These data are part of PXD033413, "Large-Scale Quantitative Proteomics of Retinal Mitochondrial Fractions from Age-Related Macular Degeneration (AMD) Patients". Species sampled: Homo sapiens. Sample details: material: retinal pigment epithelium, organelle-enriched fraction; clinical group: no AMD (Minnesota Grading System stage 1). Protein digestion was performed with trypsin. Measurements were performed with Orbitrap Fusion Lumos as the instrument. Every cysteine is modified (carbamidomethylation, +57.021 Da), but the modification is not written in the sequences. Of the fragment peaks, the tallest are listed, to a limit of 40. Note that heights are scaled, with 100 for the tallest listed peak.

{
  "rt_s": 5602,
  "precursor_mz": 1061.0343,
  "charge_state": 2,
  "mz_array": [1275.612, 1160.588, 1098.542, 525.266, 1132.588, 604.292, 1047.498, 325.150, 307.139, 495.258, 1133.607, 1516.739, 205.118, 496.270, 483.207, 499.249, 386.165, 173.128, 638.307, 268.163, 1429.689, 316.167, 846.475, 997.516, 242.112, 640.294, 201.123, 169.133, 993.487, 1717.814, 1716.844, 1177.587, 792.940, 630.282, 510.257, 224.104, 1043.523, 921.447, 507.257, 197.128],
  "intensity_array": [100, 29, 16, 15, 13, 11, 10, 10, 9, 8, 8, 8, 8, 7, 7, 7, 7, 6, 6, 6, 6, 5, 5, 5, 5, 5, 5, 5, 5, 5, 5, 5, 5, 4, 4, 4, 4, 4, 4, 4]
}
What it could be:
- YCVRPNSGIIDPGSTVTVSV 0.90
PTMs: only the fixed ones
Calculated mass: 2120.0572 Da
From protein: Vesicle-associated membrane protein-associated protein A (VAPA, Q9P0L0)
Position in protein: 59-78
Observed mass: 2120.054 Da
Cleavage: one end was not made by the enzyme
Residues the ladder does not order: Y1-I9, P12-G13, T15-V16, T17-V18, S19-V20
Fragment assignments: 205.118 [y2] | 1047.498 [b9] | 1160.588 [b10] | 1275.612 [b11] | 638.307 [b11^2+] | 1429.689 [b13] | 1516.739 [b14] | 1716.844 [b16] | 993.487 [b19-H2O^2+] | 1132.588 [a10] | 173.128 [int TV-CO] | 201.123 [int TV] | 224.104 [int PGS-H2O] | 242.112 [int PGS]